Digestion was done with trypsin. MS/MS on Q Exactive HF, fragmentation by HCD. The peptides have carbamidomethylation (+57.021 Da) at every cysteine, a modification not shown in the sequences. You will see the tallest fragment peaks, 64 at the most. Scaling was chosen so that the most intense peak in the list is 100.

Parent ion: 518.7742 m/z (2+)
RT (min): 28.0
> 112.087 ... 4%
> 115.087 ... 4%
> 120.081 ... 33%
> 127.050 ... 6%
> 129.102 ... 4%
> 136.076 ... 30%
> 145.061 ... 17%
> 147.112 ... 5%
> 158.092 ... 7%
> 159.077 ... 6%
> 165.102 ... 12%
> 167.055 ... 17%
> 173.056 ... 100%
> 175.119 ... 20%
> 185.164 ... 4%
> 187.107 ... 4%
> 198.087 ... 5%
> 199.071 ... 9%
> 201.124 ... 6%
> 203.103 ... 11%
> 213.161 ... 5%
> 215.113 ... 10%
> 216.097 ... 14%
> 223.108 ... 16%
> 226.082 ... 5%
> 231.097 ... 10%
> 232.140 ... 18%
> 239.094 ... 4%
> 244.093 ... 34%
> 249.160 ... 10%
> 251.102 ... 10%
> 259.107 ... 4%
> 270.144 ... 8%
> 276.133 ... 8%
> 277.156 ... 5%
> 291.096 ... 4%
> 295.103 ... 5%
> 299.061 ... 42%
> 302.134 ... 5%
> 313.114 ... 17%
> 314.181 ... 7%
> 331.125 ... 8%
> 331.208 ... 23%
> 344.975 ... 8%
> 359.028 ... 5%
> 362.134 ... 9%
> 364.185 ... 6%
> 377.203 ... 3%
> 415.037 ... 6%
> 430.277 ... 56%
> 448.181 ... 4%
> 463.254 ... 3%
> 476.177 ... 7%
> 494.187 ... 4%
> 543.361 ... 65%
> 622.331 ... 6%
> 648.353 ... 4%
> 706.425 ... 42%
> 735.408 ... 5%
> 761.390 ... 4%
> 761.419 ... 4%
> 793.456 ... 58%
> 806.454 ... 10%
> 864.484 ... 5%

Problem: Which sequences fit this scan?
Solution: {"DGASYIVVGR": "99%"}

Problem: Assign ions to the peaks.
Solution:
173.056  b2
543.361  y5
793.456  y7
430.277  y4
706.425  y6
244.093  b3
136.076  immonium Y
331.208  y3
175.119  y1
232.140  y2
313.114  b4-H2O
145.061  a2
223.108  int SY-CO
216.097  a3
249.160  int YI-CO
251.102  int SY
215.113  y2-NH3
331.125  b4
314.181  y3-NH3
158.092  y1-NH3
476.177  b5-H2O
159.077  int AS
364.185  int SYI
213.161  int IV
277.156  int YI
226.082  b3-H2O
494.187  b5
185.164  int IV-CO
112.087  immonium R-NH3
463.254  int SYIV

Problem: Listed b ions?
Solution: b2, b3, b4 and b5.

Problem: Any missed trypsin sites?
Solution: Zero missed sites.